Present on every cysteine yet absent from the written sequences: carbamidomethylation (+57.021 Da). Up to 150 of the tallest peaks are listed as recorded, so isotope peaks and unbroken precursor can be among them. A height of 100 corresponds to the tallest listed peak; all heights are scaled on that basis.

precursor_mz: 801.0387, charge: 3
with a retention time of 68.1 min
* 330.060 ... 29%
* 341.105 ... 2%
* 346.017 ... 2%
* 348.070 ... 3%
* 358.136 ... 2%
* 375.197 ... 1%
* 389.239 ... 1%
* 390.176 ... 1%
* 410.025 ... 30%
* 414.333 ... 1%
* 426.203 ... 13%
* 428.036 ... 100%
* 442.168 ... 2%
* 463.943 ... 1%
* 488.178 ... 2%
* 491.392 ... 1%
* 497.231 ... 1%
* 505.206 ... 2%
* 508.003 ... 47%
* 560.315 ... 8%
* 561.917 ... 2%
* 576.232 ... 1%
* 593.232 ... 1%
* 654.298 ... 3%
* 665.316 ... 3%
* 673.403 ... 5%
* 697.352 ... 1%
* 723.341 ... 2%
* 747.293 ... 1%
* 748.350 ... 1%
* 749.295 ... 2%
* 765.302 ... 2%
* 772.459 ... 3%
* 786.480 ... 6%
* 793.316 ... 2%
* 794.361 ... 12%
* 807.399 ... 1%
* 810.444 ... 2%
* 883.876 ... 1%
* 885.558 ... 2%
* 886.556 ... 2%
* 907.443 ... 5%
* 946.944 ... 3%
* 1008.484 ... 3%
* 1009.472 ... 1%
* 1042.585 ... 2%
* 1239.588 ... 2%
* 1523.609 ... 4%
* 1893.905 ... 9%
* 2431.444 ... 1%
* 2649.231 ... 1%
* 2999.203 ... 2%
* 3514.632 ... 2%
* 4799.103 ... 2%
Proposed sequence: YYVITGLSNNNYAFGNADIYE
Match confidence: low, 60%
Peak identities: 426.203 b3; 697.352 b6; 810.444 b7; 1239.588 b11

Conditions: Phosphopeptide enrichment by HAMMOC; proteomics LC-MS/MS processed with MaxQuant. Enzyme: trypsin.